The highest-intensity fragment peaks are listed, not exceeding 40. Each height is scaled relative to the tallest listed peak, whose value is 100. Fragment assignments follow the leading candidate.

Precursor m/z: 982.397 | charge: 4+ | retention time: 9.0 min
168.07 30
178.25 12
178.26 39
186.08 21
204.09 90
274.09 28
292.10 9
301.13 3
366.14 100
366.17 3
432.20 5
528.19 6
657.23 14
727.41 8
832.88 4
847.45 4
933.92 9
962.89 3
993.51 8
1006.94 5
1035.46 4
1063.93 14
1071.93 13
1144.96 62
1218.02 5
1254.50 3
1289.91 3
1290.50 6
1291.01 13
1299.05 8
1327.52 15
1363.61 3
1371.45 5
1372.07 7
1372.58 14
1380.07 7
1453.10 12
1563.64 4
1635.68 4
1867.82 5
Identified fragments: no assignments
Suggested sequence: not identified

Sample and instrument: The sample was sourced from Homo sapiens. The sample: material: blood plasma IgG; clinical group: healthy control. Protease: trypsin. Instrument and fragmentation method: Orbitrap Fusion Lumos, HCD.